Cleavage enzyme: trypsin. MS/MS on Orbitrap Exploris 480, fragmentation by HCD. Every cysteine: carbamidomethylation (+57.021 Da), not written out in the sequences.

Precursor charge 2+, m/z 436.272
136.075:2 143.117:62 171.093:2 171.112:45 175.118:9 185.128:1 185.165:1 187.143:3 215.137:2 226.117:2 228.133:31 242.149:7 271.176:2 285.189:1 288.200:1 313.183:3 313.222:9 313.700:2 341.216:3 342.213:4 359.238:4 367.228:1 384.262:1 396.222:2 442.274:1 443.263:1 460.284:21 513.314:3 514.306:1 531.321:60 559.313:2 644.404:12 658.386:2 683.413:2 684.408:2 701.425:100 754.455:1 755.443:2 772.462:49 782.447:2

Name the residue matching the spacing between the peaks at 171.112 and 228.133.
The gap is 57.021, which matches glycine (G), residue mass 57.021.

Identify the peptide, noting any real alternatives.
VAGLATALR
Assignment confidence: 99%
Close rivals: none

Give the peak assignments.
143.117 a2 | 171.112 b2 | 175.118 y1 | 185.128 internal LA | 228.133 b3 | 242.149 internal AGL | 271.176 y2-NH3 | 288.200 y2 | 313.183 internal AGLA | 313.222 a4 | 313.700 y6-H2O 2+ | 341.216 b4 | 342.213 y3-NH3 | 359.238 y3 | 442.274 y4-H2O | 460.284 y4 | 513.314 y5-H2O | 531.321 y5 | 644.404 y6 | 683.413 y7-H2O | 701.425 y7 | 754.455 y8-H2O | 772.462 y8

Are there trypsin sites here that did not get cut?
The peptide contains none.

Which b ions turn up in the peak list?
b2, b3 and b4.

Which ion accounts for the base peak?
m/z 701.425: y7, the last 7 residues (GLATALR), charge 1+.

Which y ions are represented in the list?
y1, y2, y3, y4, y5, y6, y7 and y8.